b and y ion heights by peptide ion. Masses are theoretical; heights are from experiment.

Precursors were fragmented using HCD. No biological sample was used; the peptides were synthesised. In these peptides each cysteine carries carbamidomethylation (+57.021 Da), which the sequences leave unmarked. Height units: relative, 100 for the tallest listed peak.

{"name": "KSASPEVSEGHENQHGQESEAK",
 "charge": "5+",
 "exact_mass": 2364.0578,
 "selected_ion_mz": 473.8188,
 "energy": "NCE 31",
 "mz": [374.20, 556.24, 600.30, 218.15, 748.35, 725.82, 484.22, 147.11, 471.26, 589.26, 833.86, 628.78, 885.41, 465.21, 527.23, 443.21, 564.26, 434.22, 563.27, 216.13, 287.17, 697.31, 790.34, 619.79],
 "RelativeIntensity": [100, 100, 91, 74, 57, 48, 40, 37, 37, 36, 36, 25, 21, 20, 18, 17, 17, 16, 13, 11, 11, 11, 9, 8],
 "assignment": ["b(4)", "y(15) 3+", "b(6)", "y(2)", "y(7)", "y(13) 2+", "y(13) 3+", "y(1)", "b(5)", "y(16) 3+", "y(15) 2+", "y(11) 2+", "y(8)", "y(12) 3+", "y(14) 3+", "y(8) 2+", "y(10) 2+", "y(4)", "y(5)", "b(2)", "b(3)", "y(12) 2+", "y(14) 2+", "b(12) 2+"]}

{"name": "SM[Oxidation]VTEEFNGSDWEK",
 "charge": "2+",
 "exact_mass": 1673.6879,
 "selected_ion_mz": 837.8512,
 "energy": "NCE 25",
 "mz": [235.07, 1341.56, 1440.63, 334.14, 982.43, 1240.51, 1111.47, 835.36, 721.32, 435.19, 693.28, 462.23, 564.23, 664.29, 276.16, 577.26, 147.11, 720.82, 840.34, 954.39, 671.28, 794.34, 1011.41, 1213.47, 1528.59, 1399.55],
 "RelativeIntensity": [100, 81, 50, 49, 47, 43, 42, 33, 30, 26, 13, 12, 9, 9, 8, 8, 7, 6, 5, 5, 2, 2, 2, 2, 2, 1],
 "assignment": ["b(2)", "y(11)", "y(12)", "b(3)", "y(8)", "y(10)", "y(9)", "y(7)", "y(6)", "b(4)", "b(6)", "y(3)", "b(5)", "y(5)", "y(2)", "y(4)", "y(1)", "y(12) 2+", "b(7)", "b(8)", "y(11) 2+", "y(13) 2+", "b(9)", "b(11)", "b(13)", "b(12)"]}

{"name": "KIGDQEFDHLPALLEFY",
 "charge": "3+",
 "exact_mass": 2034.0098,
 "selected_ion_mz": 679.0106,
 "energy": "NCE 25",
 "mz": [853.94, 329.15, 182.08, 789.42, 732.88, 927.48, 676.34, 458.19, 592.29, 1183.57],
 "RelativeIntensity": [100, 36, 35, 30, 27, 26, 7, 2, 2, 2],
 "assignment": ["b(15) 2+", "y(2)", "y(1)", "b(14) 2+", "b(13) 2+", "b(16) 2+", "b(12) 2+", "y(3)", "b(10) 2+", "b(10)"]}

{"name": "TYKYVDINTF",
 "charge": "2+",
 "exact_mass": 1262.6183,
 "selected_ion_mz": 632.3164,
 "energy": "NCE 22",
 "mz": [549.78, 267.13, 997.50, 883.46, 655.34, 499.25, 166.09, 999.51, 381.18, 770.37, 1098.55, 265.12, 556.28, 393.21, 609.29, 871.42, 494.26, 442.23, 708.36, 1162.58],
 "RelativeIntensity": [100, 85, 77, 71, 57, 46, 39, 34, 31, 31, 28, 26, 13, 12, 12, 8, 5, 4, 3, 2],
 "assignment": ["b(9) 2+", "y(2)", "b(8)", "b(7)", "b(5)", "b(8) 2+", "y(1)", "y(8)", "y(3)", "b(6)", "b(9)", "b(2)", "b(4)", "b(3)", "y(5)", "y(7)", "y(4)", "b(7) 2+", "y(6)", "y(9)"]}

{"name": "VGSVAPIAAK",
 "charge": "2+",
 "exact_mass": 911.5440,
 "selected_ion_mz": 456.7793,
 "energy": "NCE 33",
 "mz": [499.32, 570.36, 813.48, 157.10, 289.19, 756.46, 244.13, 669.43, 147.11, 218.15, 250.17, 402.27, 285.68],
 "RelativeIntensity": [100, 87, 63, 33, 33, 26, 20, 18, 10, 10, 7, 5, 3],
 "assignment": ["y(5)", "y(6)", "y(9)", "b(2)", "y(3)", "y(8)", "b(3)", "y(7)", "y(1)", "y(2)", "y(5) 2+", "y(4)", "y(6) 2+"]}

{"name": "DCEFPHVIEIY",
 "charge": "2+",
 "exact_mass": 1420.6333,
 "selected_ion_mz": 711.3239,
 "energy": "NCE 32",
 "mz": [182.08, 1127.48, 276.06, 885.36, 295.17, 405.11, 998.44, 786.29, 1240.57, 443.18, 564.24, 870.47, 393.65, 552.18, 499.72, 773.42, 1017.54, 1146.58, 649.23],
 "RelativeIntensity": [100, 94, 42, 38, 33, 31, 28, 26, 16, 12, 9, 9, 7, 7, 6, 4, 4, 4, 2],
 "assignment": ["y(1)", "b(9)", "b(2)", "b(7)", "y(2)", "b(3)", "b(8)", "b(6)", "b(10)", "b(7) 2+", "b(9) 2+", "y(7)", "b(6) 2+", "b(4)", "b(8) 2+", "y(6)", "y(8)", "y(9)", "b(5)"]}

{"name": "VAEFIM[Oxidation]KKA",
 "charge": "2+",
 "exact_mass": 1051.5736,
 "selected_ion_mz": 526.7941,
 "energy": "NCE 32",
 "mz": [171.11, 477.26, 882.48, 753.43, 441.74, 953.51, 300.16, 606.36, 493.28, 377.22, 346.24, 218.15, 447.22, 482.27, 560.31, 835.44],
 "RelativeIntensity": [100, 95, 65, 53, 46, 41, 35, 35, 27, 20, 17, 15, 9, 6, 3, 1],
 "assignment": ["b(2)", "y(8) 2+", "y(7)", "y(6)", "y(7) 2+", "y(8)", "b(3)", "y(5)", "y(4)", "y(6) 2+", "y(3)", "y(2)", "b(4)", "b(8) 2+", "b(5)", "b(7)"]}

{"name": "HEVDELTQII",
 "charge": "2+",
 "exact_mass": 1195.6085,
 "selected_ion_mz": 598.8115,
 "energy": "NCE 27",
 "mz": [952.44, 723.33, 245.19, 610.25, 412.69, 824.38, 132.10, 476.72, 1065.52],
 "RelativeIntensity": [100, 41, 32, 26, 22, 17, 13, 10, 10],
 "assignment": ["b(8)", "b(6)", "y(2)", "b(5)", "b(7) 2+", "b(7)", "y(1)", "b(8) 2+", "b(9)"]}

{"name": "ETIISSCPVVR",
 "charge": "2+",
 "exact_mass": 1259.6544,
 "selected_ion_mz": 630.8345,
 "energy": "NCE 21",
 "mz": [804.40, 344.18, 917.49, 717.37, 631.33, 630.34, 457.27, 470.31, 515.79, 459.25, 231.10, 175.12, 544.30, 1030.57, 274.19, 791.36, 402.71, 566.31],
 "RelativeIntensity": [100, 36, 36, 31, 29, 22, 20, 18, 16, 12, 11, 7, 6, 6, 3, 2, 1, 1],
 "assignment": ["y(7)", "b(3)", "y(8)", "y(6)", "b(6)", "y(5)", "b(4)", "y(4)", "y(9) 2+", "y(8) 2+", "b(2)", "y(1)", "b(5)", "y(9)", "y(2)", "b(7)", "y(7) 2+", "y(10) 2+"]}

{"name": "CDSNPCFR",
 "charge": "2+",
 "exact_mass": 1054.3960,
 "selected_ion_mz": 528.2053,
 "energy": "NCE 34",
 "mz": [579.27, 780.35, 175.12, 276.06, 693.31, 895.37, 363.10, 290.14, 322.19, 482.22],
 "RelativeIntensity": [100, 41, 36, 25, 20, 14, 13, 11, 5, 5],
 "assignment": ["y(4)", "y(6)", "y(1)", "b(2)", "y(5)", "y(7)", "b(3)", "y(4) 2+", "y(2)", "y(3)"]}

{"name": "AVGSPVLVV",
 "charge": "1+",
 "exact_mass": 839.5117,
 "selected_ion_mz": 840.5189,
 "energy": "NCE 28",
 "mz": [723.44, 624.37, 526.36, 511.29, 315.17, 412.22, 670.41, 613.39, 171.11],
 "RelativeIntensity": [100, 86, 58, 33, 7, 7, 7, 4, 3],
 "assignment": ["b(8)", "b(7)", "y(5)", "b(6)", "b(4)", "b(5)", "y(7)", "y(6)", "b(2)"]}

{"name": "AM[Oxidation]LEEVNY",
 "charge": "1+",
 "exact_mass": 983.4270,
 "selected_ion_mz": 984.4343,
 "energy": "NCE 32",
 "mz": [219.08, 332.16, 461.21, 590.25, 296.12, 689.32, 395.19, 182.08, 524.24, 803.36],
 "RelativeIntensity": [100, 59, 51, 41, 17, 14, 3, 2, 2, 2],
 "assignment": ["b(2)", "b(3)", "b(4)", "b(5)", "y(2)", "b(6)", "y(3)", "y(1)", "y(4)", "b(7)"]}

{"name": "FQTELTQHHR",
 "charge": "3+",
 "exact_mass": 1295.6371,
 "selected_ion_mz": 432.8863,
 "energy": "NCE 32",
 "mz": [678.34, 312.18, 449.24, 511.26, 175.12, 791.43, 577.30, 396.22, 339.68, 276.13, 460.74, 920.47, 225.12, 289.15, 575.29, 377.18, 1021.52],
 "RelativeIntensity": [100, 78, 77, 68, 66, 64, 57, 54, 36, 31, 21, 17, 12, 5, 5, 2, 2],
 "assignment": ["y(5)", "y(2)", "y(3)", "y(8) 2+", "y(1)", "y(6)", "y(4)", "y(6) 2+", "y(5) 2+", "b(2)", "y(7) 2+", "y(7)", "y(3) 2+", "y(4) 2+", "y(9) 2+", "b(3)", "y(8)"]}

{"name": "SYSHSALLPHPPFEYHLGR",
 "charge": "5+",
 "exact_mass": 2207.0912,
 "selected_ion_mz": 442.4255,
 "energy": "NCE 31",
 "mz": [558.29, 509.76, 345.22, 482.28, 372.53, 1018.51, 774.39, 1115.56, 645.35, 232.14, 241.65, 921.46, 323.18, 461.23, 175.12, 746.35, 675.34, 450.56, 626.81, 251.10, 340.18, 418.21, 633.26, 859.43, 387.70, 475.19, 731.88, 788.43],
 "RelativeIntensity": [100, 46, 34, 19, 18, 18, 16, 16, 15, 13, 13, 13, 11, 9, 7, 7, 6, 5, 5, 4, 4, 4, 4, 4, 2, 2, 2, 2],
 "assignment": ["y(9) 2+", "y(8) 2+", "y(3)", "y(4)", "y(9) 3+", "y(8)", "y(6)", "y(9)", "y(5)", "y(2)", "y(4) 2+", "y(7)", "y(5) 2+", "y(7) 2+", "y(1)", "b(7)", "y(11) 2+", "y(11) 3+", "y(10) 2+", "b(2)", "y(8) 3+", "y(10) 3+", "b(6)", "b(8)", "y(6) 2+", "b(4)", "y(12) 2+", "y(13) 2+"]}